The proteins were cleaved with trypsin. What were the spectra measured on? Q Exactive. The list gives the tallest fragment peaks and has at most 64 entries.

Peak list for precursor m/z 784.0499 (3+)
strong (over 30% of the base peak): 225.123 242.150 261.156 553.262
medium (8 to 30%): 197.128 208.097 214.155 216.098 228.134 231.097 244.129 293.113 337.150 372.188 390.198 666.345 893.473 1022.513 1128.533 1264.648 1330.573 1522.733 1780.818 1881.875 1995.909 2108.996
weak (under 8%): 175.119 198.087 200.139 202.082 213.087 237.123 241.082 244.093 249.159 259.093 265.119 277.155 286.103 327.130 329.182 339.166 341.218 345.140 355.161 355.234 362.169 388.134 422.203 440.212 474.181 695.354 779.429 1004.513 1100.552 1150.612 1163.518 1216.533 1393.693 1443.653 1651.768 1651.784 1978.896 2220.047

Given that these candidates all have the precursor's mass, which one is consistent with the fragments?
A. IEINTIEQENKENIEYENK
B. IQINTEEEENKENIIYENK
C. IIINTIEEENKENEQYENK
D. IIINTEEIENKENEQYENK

Answer: B
How many b and y ions match? 3 for A, 18 for B, 3 for C and 3 for D.

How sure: very strong
Interpreted peaks:
- 198.087: int NT-H2O
- 200.139: int IN-CO
- 213.087: int TE-H2O
- 214.155: a_2
- 216.098: int NT
- 225.123: b_2-NH3
- 228.134: int IN
- 231.097: int TE
- 241.082: int EE-H2O
- 242.150: b_2
- 244.093: int EN
- 244.129: y_2-NH3
- 249.159: int IY-CO
- 259.093: int EE
- 261.156: y_2
- 265.119: int YE-CO
- 277.155: int IY
- 293.113: int YE
- 327.130: int NTE-H2O
- 329.182: int INT
- 341.218: int NII
- 345.140: int NTE
- 355.234: b_3
- 372.188: y_3-H2O
- 388.134: int EEE
- 390.198: y_3
- 474.181: int NTEE
- 553.262: y_4
- 666.345: y_5
- 779.429: y_6
- 893.473: y_7
- 1004.513: y_8-H2O
- 1022.513: y_8
- 1150.612: y_9
- 1264.648: y_10
- 1393.693: y_11
- 1522.733: y_12
- 1651.784: y_13
- 1780.818: y_14
- 1881.875: y_15
- 1978.896: y_16-NH3
- 1995.909: y_16
- 2108.996: y_17
- 2220.047: y_18-NH3